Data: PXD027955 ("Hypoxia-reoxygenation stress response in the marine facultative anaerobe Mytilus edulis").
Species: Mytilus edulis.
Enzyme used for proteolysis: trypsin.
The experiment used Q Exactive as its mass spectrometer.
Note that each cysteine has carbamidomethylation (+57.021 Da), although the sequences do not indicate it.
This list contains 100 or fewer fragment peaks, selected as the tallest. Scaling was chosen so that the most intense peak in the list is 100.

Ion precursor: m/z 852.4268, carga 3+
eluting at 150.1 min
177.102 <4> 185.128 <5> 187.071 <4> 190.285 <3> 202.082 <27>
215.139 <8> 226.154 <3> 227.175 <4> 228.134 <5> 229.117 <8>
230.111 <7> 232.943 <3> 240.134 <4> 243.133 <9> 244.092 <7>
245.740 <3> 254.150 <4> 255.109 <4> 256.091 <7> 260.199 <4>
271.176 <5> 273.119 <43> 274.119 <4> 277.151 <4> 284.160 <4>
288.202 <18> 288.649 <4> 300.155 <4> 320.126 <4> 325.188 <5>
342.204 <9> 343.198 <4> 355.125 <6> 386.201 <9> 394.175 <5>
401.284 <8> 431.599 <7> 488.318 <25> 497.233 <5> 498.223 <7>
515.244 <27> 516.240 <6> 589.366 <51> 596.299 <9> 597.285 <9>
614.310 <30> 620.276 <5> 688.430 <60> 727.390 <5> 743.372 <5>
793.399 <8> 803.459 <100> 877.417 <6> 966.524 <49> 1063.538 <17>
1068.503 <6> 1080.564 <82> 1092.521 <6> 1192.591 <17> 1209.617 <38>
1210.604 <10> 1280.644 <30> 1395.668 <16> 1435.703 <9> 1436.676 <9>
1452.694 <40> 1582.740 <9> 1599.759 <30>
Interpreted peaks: y7 = 803.46 | y9 = 1080.56 | y6 = 688.43 | y5 = 589.37 | y8 = 966.52 | b3 = 273.12 | y13 = 1452.69 | y10 = 1209.62 | y11 = 1280.64 | b6 = 614.31 | y14 = 1599.76 | b5 = 515.24 | b2 = 202.08 | y4 = 488.32 | y2 = 288.20 | y10-NH3 = 1192.59 | y9-NH3 = 1063.54 | y12 = 1395.67 | b4 = 386.20 | b6-H2O = 596.30 | b6-NH3 = 597.29 | y14-NH3 = 1582.74 | int(LE) = 243.13 | int(LEV) = 342.20 | int(EV) = 229.12 | int(LT) = 215.14 | y3 = 401.28 | b5-NH3 = 498.22 | int(TQ) = 230.11 | int(EN) = 244.09 | b3-NH3 = 256.09 | b7 = 727.39 | int(LTQ-H2O) = 325.19 | b5-H2O = 497.23 | int(AL) = 185.13 | y2-NH3 = 271.18 | int(DA) = 187.07 | int(LTQ) = 343.20 | b3-H2O = 255.11 | int(LL) = 227.18
Suggested sequence: NSALEVLTQFGDAENYDVTSLLR
Estimated probability: 99%
Error: +1.4 ppm
Explained intensity: 85%
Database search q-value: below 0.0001
From protein: Tetraspanin (MEDL_37698, A0A8S3SXV7)
Location: 39-61
Order taken from the database: N1-S2, T8-Q9, L22-R23